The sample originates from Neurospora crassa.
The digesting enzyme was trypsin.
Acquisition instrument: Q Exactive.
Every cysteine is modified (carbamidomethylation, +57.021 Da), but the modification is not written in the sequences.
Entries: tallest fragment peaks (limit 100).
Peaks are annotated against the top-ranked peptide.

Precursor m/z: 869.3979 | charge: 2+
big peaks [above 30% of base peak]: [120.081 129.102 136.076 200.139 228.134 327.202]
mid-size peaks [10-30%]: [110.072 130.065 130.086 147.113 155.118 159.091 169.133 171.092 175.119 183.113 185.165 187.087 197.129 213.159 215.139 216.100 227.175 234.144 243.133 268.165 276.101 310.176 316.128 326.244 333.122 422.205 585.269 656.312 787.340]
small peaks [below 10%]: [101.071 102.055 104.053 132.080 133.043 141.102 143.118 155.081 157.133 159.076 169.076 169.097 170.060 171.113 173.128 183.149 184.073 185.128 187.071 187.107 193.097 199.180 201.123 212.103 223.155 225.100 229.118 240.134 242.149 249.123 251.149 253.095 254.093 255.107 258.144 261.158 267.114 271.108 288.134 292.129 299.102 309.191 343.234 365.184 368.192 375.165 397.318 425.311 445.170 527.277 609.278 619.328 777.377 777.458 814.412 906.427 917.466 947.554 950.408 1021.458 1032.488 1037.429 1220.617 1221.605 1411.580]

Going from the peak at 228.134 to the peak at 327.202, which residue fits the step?
The separation is 99.068, consistent with valine (V) at residue mass 99.068.

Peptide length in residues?
Residues: 16.

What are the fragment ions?
147.113 y1 +K, 234.144 y2 +S, 365.184 y3 +M, 422.205 y4 +G, 585.269 y5 +Y, 656.312 y6 +A, 787.340 y7 +M, 950.408 y8 +Y, 1037.429 y9 +S, 1411.580 y13, 228.134 b2 +NL, 327.202 b3 +V, 129.102 y1-H2O, 130.086 y1-NH3, 309.191 b3-H2O, 310.176 b3-NH3, 200.139 a2, 240.134 int(VSA-H2O), 258.144 int(VSA), 276.101 int(GMS), 292.129 int(AYG), 102.055 immonium E, 104.053 immonium M, 136.076 immonium Y

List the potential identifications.
NLVSASESYMAYGMSK
Assignment confidence: 0.99
Close rivals: -

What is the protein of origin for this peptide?
EDC4-like protein pdc1 beta-propeller domain-containing protein (NCU05375, V5IPU5), residues 611 to 626.

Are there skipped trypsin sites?
Zero missed sites.

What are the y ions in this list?
y1, y2, y3, y4, y5, y6, y7, y8, y9 and y13.